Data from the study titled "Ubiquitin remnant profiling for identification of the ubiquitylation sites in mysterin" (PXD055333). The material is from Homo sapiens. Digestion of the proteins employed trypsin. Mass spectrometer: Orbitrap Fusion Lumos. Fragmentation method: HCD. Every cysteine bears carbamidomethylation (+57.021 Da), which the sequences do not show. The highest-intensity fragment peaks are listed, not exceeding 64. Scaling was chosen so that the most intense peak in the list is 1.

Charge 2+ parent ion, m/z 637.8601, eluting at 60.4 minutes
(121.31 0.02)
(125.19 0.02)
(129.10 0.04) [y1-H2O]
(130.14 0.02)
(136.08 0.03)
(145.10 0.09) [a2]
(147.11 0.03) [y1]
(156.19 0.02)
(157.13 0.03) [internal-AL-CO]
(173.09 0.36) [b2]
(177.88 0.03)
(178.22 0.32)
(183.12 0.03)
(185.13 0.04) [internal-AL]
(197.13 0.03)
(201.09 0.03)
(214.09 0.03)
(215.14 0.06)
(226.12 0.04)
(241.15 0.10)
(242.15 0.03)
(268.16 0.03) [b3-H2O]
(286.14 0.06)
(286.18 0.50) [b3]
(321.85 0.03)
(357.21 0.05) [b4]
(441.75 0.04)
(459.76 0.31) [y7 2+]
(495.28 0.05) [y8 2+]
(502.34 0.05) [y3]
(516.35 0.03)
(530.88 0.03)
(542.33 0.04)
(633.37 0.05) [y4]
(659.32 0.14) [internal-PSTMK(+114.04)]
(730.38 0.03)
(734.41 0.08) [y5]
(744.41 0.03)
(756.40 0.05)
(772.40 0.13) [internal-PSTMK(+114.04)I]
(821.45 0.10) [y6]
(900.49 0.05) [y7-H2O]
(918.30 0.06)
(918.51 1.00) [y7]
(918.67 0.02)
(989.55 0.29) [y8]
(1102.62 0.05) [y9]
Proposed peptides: {"TALAPSTMK(+114.04)IK": "98%"}
PTMs: a diglycine remnant of ubiquitin on K9
Molecular formula: C55H99N15O17S
Monoisotopic mass: 1273.7064 Da
Precursor error: -0.6 ppm
Share of listed intensity explained: 74%
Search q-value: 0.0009
Neutral mass: 1273.706 Da
Cleavage: one end was not made by the enzyme